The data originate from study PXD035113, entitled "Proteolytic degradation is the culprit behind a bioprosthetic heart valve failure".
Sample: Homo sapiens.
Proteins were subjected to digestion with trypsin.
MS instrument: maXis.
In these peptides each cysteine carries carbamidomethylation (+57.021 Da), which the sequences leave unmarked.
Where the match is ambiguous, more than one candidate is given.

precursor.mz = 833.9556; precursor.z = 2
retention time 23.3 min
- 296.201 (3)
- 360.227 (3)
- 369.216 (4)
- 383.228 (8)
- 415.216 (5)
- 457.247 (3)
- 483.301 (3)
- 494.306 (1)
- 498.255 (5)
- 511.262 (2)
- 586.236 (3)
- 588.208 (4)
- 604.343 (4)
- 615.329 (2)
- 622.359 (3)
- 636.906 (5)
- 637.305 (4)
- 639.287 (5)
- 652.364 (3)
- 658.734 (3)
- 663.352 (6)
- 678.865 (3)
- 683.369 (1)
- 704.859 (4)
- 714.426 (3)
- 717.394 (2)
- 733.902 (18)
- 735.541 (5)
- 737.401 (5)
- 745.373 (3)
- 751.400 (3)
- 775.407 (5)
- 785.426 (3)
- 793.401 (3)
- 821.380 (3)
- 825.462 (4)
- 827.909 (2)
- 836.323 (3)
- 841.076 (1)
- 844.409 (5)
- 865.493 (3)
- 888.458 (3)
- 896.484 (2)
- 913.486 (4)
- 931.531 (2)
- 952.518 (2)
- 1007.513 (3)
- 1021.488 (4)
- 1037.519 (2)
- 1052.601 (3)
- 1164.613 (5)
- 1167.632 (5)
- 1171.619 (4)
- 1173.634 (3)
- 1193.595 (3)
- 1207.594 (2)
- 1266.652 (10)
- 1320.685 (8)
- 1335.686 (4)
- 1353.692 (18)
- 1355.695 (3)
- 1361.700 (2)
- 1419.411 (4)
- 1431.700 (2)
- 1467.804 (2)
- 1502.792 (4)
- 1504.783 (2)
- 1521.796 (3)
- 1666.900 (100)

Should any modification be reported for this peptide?
Nope.

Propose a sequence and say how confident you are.
VTISVDTSKNQFSLK, almost certain

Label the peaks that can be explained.
b3-H2O	296.201
b4-H2O	383.228
b9-H2O²⁺	457.247
y4	494.306
y5-H2O	604.343
b6	615.329
y5	622.359
y13²⁺	733.902
y14-H2O²⁺	775.407
b9-H2O	913.486
b11	1173.634
y11	1266.652
b12	1320.685
y12-H2O	1335.686
y12	1353.692
b14-H2O	1502.792
p	1666.900

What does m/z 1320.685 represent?
The peak at m/z 1320.685 is the ion b12, which here means the first 12 residues (VTISVDTSKNQF), charge 1+.

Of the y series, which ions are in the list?
y4, y5, y11, y12 and y13.

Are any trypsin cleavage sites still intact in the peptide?
1 left uncut: after K9.